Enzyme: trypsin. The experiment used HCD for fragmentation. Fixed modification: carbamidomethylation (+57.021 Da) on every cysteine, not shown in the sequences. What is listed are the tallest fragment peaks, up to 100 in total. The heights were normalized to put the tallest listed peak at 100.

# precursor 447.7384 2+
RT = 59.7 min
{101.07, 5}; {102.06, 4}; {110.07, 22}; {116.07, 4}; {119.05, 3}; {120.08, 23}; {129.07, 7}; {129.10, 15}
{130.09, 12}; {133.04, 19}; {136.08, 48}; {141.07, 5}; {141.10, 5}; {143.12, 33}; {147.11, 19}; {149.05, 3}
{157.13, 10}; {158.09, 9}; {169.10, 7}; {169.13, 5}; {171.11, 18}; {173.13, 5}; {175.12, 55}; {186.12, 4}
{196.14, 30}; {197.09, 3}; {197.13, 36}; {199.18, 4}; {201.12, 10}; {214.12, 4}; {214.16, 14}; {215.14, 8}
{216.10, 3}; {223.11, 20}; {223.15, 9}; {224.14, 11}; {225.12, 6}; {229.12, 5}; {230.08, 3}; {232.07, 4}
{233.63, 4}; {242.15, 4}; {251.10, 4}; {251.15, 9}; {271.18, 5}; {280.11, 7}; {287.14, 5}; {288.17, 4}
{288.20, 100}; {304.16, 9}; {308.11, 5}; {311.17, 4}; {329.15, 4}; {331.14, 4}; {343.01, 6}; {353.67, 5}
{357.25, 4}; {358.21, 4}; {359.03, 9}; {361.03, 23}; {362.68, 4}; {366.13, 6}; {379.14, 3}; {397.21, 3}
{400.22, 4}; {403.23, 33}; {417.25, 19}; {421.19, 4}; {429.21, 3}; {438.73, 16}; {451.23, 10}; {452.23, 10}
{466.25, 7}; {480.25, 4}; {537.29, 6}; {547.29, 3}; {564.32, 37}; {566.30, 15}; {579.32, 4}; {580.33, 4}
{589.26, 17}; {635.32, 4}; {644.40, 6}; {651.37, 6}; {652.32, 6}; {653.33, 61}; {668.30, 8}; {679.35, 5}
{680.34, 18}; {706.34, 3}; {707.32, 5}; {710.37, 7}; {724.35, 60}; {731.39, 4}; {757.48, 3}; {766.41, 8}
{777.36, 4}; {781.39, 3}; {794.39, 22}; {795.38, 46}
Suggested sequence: QLSYDLR (0.99)
Modifications: none
Chemical formula: C39H63N11O13
Precursor error: +1.7 ppm
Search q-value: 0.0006
Measured neutral mass: 893.462 Da
Residues whose order the peaks leave open: none
Annotation: 101.07 [a1] | 136.08 [imm Y] | 158.09 [y1-17] | 175.12 [y1] | 214.16 [a2] | 224.14 [b2-18] | 225.12 [b2-17] | 242.15 [b2] | 271.18 [y2-17] | 288.20 [y2] | 311.17 [b3-18] | 366.13 [int. SYD] | 403.23 [y3] | 438.73 [parent-18^2+] | 566.30 [y4] | 589.26 [b5-18] | 635.32 [y5-18] | 653.33 [y5] | 766.41 [y6]